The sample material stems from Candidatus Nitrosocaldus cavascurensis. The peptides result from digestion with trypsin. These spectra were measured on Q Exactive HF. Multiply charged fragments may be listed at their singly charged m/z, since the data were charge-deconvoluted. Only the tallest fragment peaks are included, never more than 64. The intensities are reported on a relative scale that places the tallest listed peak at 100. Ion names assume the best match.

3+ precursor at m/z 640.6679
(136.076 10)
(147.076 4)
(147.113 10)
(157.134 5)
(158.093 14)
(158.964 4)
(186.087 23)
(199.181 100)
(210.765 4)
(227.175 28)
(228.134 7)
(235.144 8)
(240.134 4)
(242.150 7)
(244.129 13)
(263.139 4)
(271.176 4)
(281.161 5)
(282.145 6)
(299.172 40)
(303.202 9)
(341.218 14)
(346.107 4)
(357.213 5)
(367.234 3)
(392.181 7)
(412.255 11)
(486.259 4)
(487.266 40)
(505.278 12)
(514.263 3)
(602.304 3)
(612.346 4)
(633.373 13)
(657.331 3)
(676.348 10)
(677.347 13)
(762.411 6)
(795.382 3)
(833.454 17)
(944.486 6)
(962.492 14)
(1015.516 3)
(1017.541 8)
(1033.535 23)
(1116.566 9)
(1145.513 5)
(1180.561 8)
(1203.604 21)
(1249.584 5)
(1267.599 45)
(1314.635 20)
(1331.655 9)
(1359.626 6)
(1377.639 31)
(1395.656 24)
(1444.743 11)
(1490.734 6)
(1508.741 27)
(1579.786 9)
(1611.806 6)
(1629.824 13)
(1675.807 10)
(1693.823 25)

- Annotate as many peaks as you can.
  147.11	y1 +K
303.20	y3 +GV
505.28	y4 +W(+15.99)
633.37	y5 +K
762.41	y6 +E
833.45	y7 +A
962.49	y8 +E
1033.54	y9 +A
1180.56	y10 +M(+15.99)
1267.60	y11 +S
1395.66	y12 +Q
1508.74	y13 +L
1579.79	y14 +A
1693.82	y15 +N
227.18	b2 +LI
341.22	b3 +N
412.26	b4 +A
487.27	y4-18
944.49	y8-18
1015.52	y9-18
1116.57	y10-64
1203.60	y11-64
1249.58	y11-18
1331.66	y12-64
1377.64	y12-18
1444.74	y13-64
1490.73	y13-18
1629.82	y15-64
1675.81	y15-18
199.18	a2
158.09	int. NA-28
186.09	int. NA
228.13	int. IN
242.15	int. LQ
299.17	int. INA

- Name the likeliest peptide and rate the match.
  1. LINALQSM(+15.99)AEAEKW(+15.99)GVK (prob. 90%)